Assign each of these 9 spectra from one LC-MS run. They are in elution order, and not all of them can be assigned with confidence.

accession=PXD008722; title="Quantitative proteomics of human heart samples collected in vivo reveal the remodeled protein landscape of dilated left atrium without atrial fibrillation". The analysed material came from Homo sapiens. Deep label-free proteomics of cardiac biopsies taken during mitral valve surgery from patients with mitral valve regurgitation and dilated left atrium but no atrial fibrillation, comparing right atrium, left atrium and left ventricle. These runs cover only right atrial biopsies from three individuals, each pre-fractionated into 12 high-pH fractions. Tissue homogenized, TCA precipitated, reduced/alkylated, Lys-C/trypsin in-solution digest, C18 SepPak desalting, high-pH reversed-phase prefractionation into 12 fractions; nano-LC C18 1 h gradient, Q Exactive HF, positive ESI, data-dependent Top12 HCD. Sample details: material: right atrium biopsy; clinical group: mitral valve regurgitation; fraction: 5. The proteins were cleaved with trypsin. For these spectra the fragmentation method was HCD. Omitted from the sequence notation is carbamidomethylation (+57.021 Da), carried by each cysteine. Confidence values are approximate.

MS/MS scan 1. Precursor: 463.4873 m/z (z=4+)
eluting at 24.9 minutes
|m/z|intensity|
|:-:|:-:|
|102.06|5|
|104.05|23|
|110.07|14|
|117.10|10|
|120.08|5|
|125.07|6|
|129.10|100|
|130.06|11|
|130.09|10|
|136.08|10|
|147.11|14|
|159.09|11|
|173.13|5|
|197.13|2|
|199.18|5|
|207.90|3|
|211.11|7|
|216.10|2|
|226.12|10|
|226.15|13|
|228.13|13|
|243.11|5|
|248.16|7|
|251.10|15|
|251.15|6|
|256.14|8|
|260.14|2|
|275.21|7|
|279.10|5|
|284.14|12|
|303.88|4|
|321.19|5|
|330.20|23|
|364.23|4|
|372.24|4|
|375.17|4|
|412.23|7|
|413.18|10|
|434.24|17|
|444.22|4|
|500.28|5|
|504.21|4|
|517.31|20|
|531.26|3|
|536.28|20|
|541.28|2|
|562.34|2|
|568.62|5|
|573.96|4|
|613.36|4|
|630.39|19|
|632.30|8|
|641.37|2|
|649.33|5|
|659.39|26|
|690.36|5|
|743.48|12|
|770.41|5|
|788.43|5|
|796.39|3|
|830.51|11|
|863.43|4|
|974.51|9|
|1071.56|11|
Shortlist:
  MKN[Deamidated]YNKPWEPKWTK - probable, 90%
  MKNYN[Deamidated]KPWEPKWTK - unlikely, 5%
The site of the modification is ambiguous.
Molecular formula: C87H127N21O22S
Mass error: +0.8 ppm
Matched intensity: 54%
Bonds covered: 11 of 13
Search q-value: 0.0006
Species: Homo sapiens
Peaks accounted for for the first candidate: 102.06 = imm. E | 104.05 = imm. M | 129.10 = y1-H2O | 130.09 = y1-NH3 | 136.08 = imm. Y | 147.11 = y1 | 159.09 = imm. W | 248.16 = y2 | 260.14 = b2 | 321.19 = y5-H2O²⁺ | 330.20 = y5²⁺ | 375.17 = b3 | 412.23 = int KPW | 413.18 = int PWE | 434.24 = y3 | 536.28 = y8²⁺ | 541.28 = int KPWE | 562.34 = y4 | 573.96 = y13³⁺ | 641.37 = y5-H2O | 659.39 = y5 | 770.41 = y6-H2O | 788.43 = y6 | 796.39 = y12²⁺ | 974.51 = y7 | 1071.56 = y8

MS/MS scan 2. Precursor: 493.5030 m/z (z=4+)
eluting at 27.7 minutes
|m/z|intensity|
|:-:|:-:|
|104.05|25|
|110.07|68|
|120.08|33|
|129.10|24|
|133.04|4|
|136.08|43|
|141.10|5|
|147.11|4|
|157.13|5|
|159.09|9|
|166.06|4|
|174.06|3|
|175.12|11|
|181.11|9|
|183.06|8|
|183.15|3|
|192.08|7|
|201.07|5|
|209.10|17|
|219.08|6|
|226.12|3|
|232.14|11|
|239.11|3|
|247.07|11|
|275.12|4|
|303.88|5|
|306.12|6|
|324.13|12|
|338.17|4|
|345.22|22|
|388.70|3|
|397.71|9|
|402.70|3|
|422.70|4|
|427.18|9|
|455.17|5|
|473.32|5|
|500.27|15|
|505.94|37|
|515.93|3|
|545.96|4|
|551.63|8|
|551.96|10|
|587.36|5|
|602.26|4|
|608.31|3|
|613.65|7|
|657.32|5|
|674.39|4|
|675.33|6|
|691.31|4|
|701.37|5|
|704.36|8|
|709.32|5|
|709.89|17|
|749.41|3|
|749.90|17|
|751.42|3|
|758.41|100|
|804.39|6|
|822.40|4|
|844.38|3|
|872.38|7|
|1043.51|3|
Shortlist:
  MDAHPPRLFACSNKIGR selected as M+1 - confident, 99%
Molecular formula: C84H136N28O23S2
Matched intensity: 65%
Bonds covered: 11 of 16
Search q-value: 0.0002
Peaks accounted for: 104.05 = imm. M | 110.07 = imm. H | 120.08 = imm. F | 133.04 = imm. C(cam) | 175.12 = y1 | 181.11 = int AH-CO | 209.10 = int AH | 219.08 = a2 | 232.14 = y2 | 247.07 = b2 | 324.13 = int DAH | 345.22 = y3 | 427.18 = a4 | 455.17 = b4 | 473.32 = y4 | 505.94 = y13³⁺ | 551.63 = y14³⁺ | 551.96 = y14³⁺+i | 587.36 = y5 | 613.65 = y16³⁺ | 674.39 = y6 | 701.37 = y12-NH3²⁺ | 709.89 = y12²⁺ | 749.41 = y13-H2O²⁺ | 749.90 = y13-NH3²⁺ | 758.41 = y13²⁺

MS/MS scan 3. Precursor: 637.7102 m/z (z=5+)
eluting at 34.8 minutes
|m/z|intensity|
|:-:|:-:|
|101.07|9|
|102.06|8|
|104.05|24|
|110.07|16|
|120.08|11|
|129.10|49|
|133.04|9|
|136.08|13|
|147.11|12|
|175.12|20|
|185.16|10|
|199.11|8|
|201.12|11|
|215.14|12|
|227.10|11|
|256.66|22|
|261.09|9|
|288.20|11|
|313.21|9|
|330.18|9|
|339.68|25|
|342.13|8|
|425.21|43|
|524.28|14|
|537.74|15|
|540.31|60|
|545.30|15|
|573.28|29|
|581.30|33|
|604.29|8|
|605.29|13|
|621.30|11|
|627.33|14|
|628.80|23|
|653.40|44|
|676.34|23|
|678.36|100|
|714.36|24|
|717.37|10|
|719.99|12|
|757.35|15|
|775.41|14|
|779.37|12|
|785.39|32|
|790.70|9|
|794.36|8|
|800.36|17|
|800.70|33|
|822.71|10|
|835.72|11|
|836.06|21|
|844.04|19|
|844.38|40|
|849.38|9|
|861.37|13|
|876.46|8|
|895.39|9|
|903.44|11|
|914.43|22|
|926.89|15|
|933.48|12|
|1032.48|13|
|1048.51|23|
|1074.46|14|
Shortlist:
  SGKGPILMELQTYRYHGHSM[Oxidation]SDPGVSYR selected as M+2 - likely, 80%
  SGKGPILM[Oxidation]ELQTYRYHGHSMSDPGVSYR selected as M+2 - unlikely, 10%
The site of the modification is ambiguous.
Peaks accounted for for the first candidate: 101.07 = imm. Q | 102.06 = imm. E | 104.05 = imm. M | 110.07 = imm. H | 136.08 = imm. Y | 175.12 = y1 | 330.18 = b4 | 339.68 = y6²⁺ | 425.21 = y3 | 524.28 = y4 | 540.31 = b6 | 581.30 = y5 | 653.40 = b7 | 678.36 = y6 | 757.35 = y19³⁺ | 800.36 = y20³⁺ | 800.70 = y20³⁺+i | 835.72 = b22³⁺ | 836.06 = b22³⁺+i | 844.04 = y21³⁺ | 844.38 = y21³⁺+i

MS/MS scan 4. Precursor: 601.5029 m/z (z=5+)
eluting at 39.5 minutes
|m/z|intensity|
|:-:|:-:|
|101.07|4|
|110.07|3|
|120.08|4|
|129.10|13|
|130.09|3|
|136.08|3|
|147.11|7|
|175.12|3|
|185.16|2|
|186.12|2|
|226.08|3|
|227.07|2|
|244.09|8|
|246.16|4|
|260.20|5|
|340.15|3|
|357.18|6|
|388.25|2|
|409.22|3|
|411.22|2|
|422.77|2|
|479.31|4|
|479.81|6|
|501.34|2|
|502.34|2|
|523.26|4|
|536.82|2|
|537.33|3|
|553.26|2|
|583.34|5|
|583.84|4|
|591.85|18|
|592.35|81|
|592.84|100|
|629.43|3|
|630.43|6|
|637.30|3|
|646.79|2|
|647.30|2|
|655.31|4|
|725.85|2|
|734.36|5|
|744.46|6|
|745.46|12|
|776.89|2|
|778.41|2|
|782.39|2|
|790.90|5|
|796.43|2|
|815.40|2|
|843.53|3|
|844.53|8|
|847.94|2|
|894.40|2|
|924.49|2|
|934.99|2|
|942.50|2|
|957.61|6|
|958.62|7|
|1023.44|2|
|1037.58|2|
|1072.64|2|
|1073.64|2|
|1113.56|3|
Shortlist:
  NGPYRQLFHPEQLITGKEDAANNYAR selected as M+1 - probable, 90%
Molecular formula: C132H200N40O41
Matched intensity: 14%
Bonds covered: 11 of 25
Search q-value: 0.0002
Species: Homo sapiens
Peaks accounted for: 101.07 = imm. Q | 110.07 = imm. H | 120.08 = imm. F | 136.08 = imm. Y | 175.12 = y1 | 246.16 = y2 | 409.22 = y3 | 523.26 = y4 | 637.30 = y5 | 646.79 = y12-NH3²⁺ | 647.30 = y12-NH3²⁺+i | 655.31 = y12²⁺ | 725.85 = b12-NH3²⁺ | 734.36 = b12²⁺ | 782.39 = b13-NH3²⁺ | 790.90 = b13²⁺ | 894.40 = y8 | 1023.44 = y9 | 1113.56 = b9

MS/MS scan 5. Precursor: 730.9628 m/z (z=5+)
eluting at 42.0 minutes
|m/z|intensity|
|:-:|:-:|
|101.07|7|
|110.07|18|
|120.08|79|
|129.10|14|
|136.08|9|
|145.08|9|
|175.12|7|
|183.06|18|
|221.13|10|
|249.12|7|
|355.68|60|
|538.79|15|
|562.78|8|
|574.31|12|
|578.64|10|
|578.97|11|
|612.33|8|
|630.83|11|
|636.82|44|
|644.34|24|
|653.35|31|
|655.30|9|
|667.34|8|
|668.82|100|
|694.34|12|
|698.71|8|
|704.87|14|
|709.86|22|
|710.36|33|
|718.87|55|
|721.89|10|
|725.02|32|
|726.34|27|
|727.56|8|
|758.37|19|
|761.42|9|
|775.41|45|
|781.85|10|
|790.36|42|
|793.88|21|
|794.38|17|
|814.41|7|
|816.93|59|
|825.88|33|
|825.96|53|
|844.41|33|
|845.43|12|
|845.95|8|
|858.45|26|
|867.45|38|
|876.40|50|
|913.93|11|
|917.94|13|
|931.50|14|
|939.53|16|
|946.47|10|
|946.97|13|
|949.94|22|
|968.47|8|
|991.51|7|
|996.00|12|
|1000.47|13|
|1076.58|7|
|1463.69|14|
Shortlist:
  IIRQEEGLHAGTMLTTFTAQDPDRYM[Oxidation]QQNIR selected as M+1 - confident, 99%
Molecular formula: C155H249N47O51S2
Matched intensity: 69%
Bonds covered: 16 of 30
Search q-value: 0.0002
Species: Homo sapiens
Peaks accounted for: 101.07 = imm. Q | 110.07 = imm. H | 120.08 = imm. F | 136.08 = imm. Y | 175.12 = y1 | 221.13 = int TF-CO | 249.12 = int TF | 538.79 = b9²⁺ | 562.78 = y8²⁺ | 574.31 = b10²⁺ | 636.82 = y10-CH4SO²⁺ | 644.34 = b12-H2O²⁺ | 653.35 = b12²⁺ | 667.34 = b18³⁺ | 668.82 = y10²⁺ | 694.34 = y11-CH4SO²⁺ | 709.86 = b13-H2O²⁺ | 710.36 = b13-NH3²⁺ | 718.87 = b13²⁺ | 726.34 = y11²⁺ | 758.37 = y12-CH4SO²⁺ | 775.41 = b14²⁺ | 781.85 = y12-NH3²⁺ | 790.36 = y12²⁺ | 793.88 = y13-CH4SO²⁺ | 816.93 = b15-H2O²⁺ | 825.88 = y13²⁺ | 844.41 = y14-CH4SO²⁺ | 867.45 = b16-H2O²⁺ | 876.40 = y14²⁺ | 917.94 = y15-CH4SO²⁺ | 939.53 = b8 | 949.94 = y15²⁺ | 968.47 = y7 | 991.51 = b18-H2O²⁺ | 1000.47 = y16²⁺ | 1076.58 = b9

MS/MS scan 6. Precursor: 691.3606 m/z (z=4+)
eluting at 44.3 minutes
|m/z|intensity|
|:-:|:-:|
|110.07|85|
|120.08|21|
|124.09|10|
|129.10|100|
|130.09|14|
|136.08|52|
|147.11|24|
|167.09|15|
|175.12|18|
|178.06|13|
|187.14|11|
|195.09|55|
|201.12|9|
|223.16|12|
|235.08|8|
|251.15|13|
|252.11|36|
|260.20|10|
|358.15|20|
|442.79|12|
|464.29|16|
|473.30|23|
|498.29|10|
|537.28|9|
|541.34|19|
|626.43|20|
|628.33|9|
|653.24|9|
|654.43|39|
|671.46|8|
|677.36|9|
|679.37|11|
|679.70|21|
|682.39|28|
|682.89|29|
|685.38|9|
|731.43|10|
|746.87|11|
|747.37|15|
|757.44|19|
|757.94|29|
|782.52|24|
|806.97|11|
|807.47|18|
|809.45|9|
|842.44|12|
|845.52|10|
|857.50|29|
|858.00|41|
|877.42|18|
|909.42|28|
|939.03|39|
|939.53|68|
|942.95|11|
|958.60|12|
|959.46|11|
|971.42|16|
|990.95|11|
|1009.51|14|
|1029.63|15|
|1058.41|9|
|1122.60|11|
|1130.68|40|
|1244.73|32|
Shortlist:
  RGILTLKYPIEHGIITNW[Trp->Kynurenin]DDM[Oxidation]EK - unlikely, 35%
Peaks accounted for: 110.07 = imm. H | 129.10 = y1-H2O | 130.09 = y1-NH3 | 136.08 = imm. Y | 147.11 = y1 | 464.29 = b8-H2O²⁺ | 473.30 = b8²⁺ | 541.34 = b5 | 626.43 = a6 | 653.24 = y5 | 654.43 = b6 | 782.52 = b7 | 877.42 = y15-CH4SO²⁺ | 909.42 = y15²⁺ | 990.95 = y16²⁺ | 1058.41 = y8

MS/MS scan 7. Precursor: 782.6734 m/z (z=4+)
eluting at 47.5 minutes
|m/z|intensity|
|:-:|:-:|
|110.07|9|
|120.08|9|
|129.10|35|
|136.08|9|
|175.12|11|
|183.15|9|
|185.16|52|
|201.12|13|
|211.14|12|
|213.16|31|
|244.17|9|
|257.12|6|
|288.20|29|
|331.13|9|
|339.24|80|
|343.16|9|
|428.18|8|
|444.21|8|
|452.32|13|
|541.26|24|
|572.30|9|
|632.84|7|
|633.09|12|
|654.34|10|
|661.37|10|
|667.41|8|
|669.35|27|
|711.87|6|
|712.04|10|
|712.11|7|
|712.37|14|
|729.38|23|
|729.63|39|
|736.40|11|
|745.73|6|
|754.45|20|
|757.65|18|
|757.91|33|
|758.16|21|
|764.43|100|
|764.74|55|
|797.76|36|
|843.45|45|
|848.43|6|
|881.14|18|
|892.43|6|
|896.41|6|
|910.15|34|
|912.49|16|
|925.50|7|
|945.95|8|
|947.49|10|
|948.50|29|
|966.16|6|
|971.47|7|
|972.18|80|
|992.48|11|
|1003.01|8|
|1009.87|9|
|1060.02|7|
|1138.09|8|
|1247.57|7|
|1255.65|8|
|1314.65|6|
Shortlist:
  VLADSLHVGPSARPPPSLSLREGEPFELR selected as M+1 - probable, 90%
Molecular formula: C139H224N40O42
Matched intensity: 52%
Bonds covered: 13 of 28
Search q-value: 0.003
Species: Homo sapiens
Peaks accounted for: 110.07 = imm. H | 120.08 = imm. F | 175.12 = y1 | 185.16 = a2 | 201.12 = int SL | 213.16 = b2 | 288.20 = y2 | 661.37 = y5 | 729.38 = y27⁴⁺ | 729.63 = y27⁴⁺+i | 736.40 = b7 | 745.73 = y20³⁺ | 757.65 = y28⁴⁺ | 757.91 = y13-H2O²⁺ | 764.74 = y21³⁺ | 797.76 = y22³⁺ | 843.45 = y23³⁺ | 881.14 = y24³⁺ | 910.15 = y25³⁺ | 912.49 = y16²⁺ | 948.50 = y26³⁺ | 972.18 = y27³⁺ | 1009.87 = y28³⁺ | 1138.09 = y21-NH3²⁺

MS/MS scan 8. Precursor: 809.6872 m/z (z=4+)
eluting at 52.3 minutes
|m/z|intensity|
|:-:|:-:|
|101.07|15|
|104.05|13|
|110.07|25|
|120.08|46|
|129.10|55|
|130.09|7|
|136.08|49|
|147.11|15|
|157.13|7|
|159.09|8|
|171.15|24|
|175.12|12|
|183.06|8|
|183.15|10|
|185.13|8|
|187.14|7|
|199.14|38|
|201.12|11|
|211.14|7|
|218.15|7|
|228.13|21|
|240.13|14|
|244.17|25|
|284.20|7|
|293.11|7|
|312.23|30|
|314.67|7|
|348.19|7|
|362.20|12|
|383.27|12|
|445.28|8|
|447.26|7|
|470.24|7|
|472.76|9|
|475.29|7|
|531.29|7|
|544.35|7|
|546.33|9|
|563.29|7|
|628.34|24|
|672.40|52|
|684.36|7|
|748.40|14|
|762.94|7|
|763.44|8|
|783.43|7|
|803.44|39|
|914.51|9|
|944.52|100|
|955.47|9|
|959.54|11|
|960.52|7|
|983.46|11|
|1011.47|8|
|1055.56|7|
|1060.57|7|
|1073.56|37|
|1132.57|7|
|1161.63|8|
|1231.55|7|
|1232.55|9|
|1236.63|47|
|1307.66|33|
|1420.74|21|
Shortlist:
  GTVQAGVDTTKTVLTGTKDTVTTGVMGAVNLAK selected as M+1 - probable, 90%
Molecular formula: C137H240N38O49S
Matched intensity: 25%
Bonds covered: 9 of 32
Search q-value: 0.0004
Species: Homo sapiens
Peaks accounted for: 101.07 = imm. Q | 104.05 = imm. M | 129.10 = y1-H2O | 130.09 = y1-NH3 | 147.11 = y1 | 201.12 = y2-NH3 | 218.15 = y2 | 240.13 = b3-H2O | 445.28 = y4 | 544.35 = y5 | 672.40 = y7 | 803.44 = y8 | 959.54 = y10 | 1060.57 = y11 | 1161.63 = y12

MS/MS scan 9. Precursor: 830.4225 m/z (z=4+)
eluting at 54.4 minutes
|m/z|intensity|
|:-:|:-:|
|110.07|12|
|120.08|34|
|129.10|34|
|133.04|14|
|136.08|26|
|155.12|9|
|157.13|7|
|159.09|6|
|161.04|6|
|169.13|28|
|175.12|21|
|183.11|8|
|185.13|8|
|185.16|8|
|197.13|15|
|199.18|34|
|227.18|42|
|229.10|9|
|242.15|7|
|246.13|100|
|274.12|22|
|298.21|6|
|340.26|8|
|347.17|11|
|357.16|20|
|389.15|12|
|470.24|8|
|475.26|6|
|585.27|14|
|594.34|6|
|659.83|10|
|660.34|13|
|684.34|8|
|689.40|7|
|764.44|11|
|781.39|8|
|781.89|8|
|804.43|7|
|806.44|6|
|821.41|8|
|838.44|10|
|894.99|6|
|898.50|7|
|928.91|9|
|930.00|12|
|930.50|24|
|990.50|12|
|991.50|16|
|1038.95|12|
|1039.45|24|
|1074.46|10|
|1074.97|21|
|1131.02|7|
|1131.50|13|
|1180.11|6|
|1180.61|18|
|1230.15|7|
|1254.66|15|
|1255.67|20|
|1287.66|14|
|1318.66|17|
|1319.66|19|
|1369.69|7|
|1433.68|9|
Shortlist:
  CLPVCIDVGTDNIALLKDPFYM[Oxidation]GLYQKR selected as M+3 - probable, 85%
Molecular formula: C148H235N37O43S3
Matched intensity: 53%
Bonds covered: 10 of 27
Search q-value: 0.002
Species: Homo sapiens
Peaks accounted for: 120.08 = imm. F | 133.04 = a1 | 136.08 = imm. Y | 175.12 = y1 | 246.13 = a2 | 274.12 = b2 | 298.21 = int IAL | 357.16 = int PVC | 389.15 = int CID | 470.24 = b4 | 585.27 = int PVCID | 594.34 = y4 | 659.83 = y10²⁺ | 660.34 = y10²⁺+i | 684.34 = int PVCIDV | 764.44 = y6 | 781.39 = y12²⁺ | 781.89 = y12²⁺+i | 930.00 = y15²⁺ | 930.50 = y15²⁺+i | 990.50 = b18-H2O²⁺ | 1180.11 = y20²⁺ | 1180.61 = y20²⁺+i | 1254.66 = y10-CH4SO | 1255.67 = y10-CH4SO+i | 1318.66 = y10 | 1319.66 = y10+i | 1369.69 = y11-CH4SO | 1433.68 = y11